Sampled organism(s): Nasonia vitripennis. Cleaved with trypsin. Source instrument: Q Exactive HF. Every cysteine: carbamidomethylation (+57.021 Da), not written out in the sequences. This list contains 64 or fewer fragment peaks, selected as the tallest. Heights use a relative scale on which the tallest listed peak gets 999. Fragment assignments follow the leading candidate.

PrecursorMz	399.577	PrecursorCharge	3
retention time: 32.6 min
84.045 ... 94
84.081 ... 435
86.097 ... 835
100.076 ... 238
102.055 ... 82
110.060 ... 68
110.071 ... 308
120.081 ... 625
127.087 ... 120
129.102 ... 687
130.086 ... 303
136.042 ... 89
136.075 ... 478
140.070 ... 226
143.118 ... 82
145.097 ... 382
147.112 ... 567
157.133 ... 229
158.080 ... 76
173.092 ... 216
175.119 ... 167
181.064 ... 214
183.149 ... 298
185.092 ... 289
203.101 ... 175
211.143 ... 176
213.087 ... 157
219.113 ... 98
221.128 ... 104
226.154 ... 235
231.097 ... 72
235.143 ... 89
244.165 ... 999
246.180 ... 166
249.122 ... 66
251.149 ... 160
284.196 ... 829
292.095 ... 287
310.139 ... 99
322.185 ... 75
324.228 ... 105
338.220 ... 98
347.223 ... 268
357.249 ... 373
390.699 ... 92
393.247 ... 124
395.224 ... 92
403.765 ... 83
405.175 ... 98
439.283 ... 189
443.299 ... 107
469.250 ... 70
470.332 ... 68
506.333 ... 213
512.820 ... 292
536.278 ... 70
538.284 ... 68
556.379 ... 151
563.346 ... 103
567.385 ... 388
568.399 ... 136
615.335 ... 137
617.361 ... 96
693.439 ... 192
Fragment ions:
147.112	y1 +K
244.165	y2 +P
443.299	y4 +AK
556.379	y5 +I
693.439	y6 +H
347.223	y6++
403.765	y7++ +I
439.283	y8++ +A
512.820	y9++ +F
563.346	y10++ +T
173.092	b2 +AT
129.102	y1-H2O
130.086	y1-NH3
226.154	y2-H2O
145.097	a2
322.185	internal-AIH
84.081	immonium K-NH3
86.097	immonium L/I
110.071	immonium H
120.081	immonium F
Matches:
1. ATFAIHIAKPK | 99%
Modifications: none
Molecular formula: C57H93N15O13
Monoisotopic mass: 1195.7077 Da
Explained intensity: 49%
Cleavages seen: 9 of 10
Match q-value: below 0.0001
Taxon: Nasonia vitripennis
Order not fixed by the main ion series: A8-K9